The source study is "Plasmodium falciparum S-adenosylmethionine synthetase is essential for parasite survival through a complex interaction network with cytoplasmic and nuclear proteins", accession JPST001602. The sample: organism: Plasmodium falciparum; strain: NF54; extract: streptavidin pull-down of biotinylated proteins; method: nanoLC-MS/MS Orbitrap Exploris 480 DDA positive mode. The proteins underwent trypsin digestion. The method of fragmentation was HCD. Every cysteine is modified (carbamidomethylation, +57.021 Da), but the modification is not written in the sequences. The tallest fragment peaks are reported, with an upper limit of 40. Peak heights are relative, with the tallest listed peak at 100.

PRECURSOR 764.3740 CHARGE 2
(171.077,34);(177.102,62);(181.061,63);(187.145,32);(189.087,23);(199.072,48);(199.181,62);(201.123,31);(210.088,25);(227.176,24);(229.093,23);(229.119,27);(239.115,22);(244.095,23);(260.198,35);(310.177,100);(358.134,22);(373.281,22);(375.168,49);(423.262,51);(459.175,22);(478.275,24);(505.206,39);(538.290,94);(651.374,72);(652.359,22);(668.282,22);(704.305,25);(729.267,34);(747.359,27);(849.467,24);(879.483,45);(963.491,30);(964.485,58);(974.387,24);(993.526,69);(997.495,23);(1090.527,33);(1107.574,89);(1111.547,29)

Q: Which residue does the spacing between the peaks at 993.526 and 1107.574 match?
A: The match is asparagine (N): gap 114.048, residue mass 114.043.

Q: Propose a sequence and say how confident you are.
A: ESGFNNDLLDLYK - 99%

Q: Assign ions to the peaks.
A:
y2 310.177
y4 538.290
y9 1107.574
y5 651.374
y8 993.526
y3 423.262
b2-H2O 199.072
y7 879.483
a2 189.087

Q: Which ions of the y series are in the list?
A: y2, y3, y4, y5, y7, y8 and y9.

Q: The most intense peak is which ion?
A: The peak at m/z 310.177 belongs to y2, i.e. the last 2 residues (YK), charge 1+.

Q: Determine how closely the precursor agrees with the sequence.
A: The deviation from the calculated m/z of 764.3699 is +5.3 ppm.

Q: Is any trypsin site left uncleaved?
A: Missed cleavages: none.